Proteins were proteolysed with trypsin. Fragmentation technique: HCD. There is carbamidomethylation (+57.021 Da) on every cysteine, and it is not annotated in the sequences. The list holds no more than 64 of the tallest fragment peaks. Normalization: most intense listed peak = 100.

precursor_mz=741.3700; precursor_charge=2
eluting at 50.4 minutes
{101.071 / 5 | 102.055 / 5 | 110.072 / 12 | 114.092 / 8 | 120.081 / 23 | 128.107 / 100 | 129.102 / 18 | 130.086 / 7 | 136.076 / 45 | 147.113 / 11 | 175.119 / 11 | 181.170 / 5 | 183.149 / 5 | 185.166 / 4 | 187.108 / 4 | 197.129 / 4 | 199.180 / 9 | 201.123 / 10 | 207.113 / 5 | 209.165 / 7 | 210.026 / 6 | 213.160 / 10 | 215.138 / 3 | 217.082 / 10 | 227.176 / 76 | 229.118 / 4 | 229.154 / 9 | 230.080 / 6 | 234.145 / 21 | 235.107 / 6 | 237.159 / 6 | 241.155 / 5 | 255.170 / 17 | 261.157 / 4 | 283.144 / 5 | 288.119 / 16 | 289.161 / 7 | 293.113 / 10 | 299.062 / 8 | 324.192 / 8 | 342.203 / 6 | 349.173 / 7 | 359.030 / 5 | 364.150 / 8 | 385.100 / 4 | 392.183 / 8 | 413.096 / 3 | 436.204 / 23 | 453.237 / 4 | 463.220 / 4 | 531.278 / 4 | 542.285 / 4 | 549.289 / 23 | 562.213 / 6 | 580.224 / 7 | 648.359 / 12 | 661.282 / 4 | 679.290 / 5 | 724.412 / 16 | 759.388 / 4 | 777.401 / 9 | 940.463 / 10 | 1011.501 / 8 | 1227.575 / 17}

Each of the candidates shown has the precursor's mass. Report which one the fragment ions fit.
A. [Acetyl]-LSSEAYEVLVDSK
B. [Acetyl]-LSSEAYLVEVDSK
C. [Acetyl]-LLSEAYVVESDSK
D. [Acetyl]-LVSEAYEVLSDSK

D, peptide [Acetyl]-LVSEAYEVLSDSK.

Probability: 0.99
Labelled peaks:
y1+	147.113
y2+	234.145
y3+	349.173
y4+	436.204
y5+	549.289
y6+	648.359
y7+	777.401
y8+	940.463
y9+	1011.501
y11+	1227.575
b2+	255.170
b3+	342.203
b5+	542.285
y1-H2O+	129.102
y1-NH3+	130.086
y5-H2O+	531.278
y7-H2O+	759.388
b2-H2O+	237.159
b3-H2O+	324.192
b4-H2O+	453.237
a1+	128.107
a2+	227.176
int. VL-CO	185.166
int. VS	187.108
int. LS	201.123
int. AY-CO	207.113
int. VL	213.160
int. SE	217.082
int. EV	229.118
int. AY	235.107
int. SEA	288.119
int. YE	293.113
int. EAY	364.150
int. YEV	392.183
int. AYEV	463.220
immonium E	102.055
immonium Y	136.076